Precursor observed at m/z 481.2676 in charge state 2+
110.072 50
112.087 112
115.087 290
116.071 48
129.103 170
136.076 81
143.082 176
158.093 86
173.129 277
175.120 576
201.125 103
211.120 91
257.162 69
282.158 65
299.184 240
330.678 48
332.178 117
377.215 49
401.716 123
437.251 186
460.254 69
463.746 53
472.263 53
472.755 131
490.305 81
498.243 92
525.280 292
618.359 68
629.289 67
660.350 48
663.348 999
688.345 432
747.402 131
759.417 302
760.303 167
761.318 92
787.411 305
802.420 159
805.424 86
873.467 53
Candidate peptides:
1) AARPEYVR | 95%
Chemical formula: C42H68N14O12 | Theoretical neutral mass: 960.5141 Da | Mass error: +6.8 ppm | Explained intensity: 74% | Bonds covered: 5 of 7 | Specificity: one end was not made by the enzyme
Interpreted peaks: R-NH3 immonium = 112.09, a(2) = 115.09, Y immonium = 136.08, b(2) = 143.08, y(1)-NH3 = 158.09, y(1) = 175.12, y(2)-NH3 = 257.16, b(3)-NH3 = 282.16, b(3) = 299.18, y(5)^2 = 332.18, y(6)-NH3^2 = 401.72, y(3) = 437.25, precursor-H2O^2 = 472.26, precursor-NH3^2 = 472.76, b(5) = 525.28, a(6) = 660.35, y(5) = 663.35, b(6) = 688.35, a(7) = 759.42, b(7) = 787.41, y(6)-NH3 = 802.42, y(7)-NH3 = 873.47

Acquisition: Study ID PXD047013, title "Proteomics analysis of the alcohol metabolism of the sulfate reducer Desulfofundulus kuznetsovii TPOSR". Taxon: Desulfofundulus sp. TPOSR. The sample: strain: TPOSR (DSM 110707); genome: GCF_011393055.1; material: cells; treatment: methanol (20 mM) as electron donor; time: mid-exponential phase. The digestion used trypsin. Fragmentation: HCD; instrument: Orbitrap Exploris 480.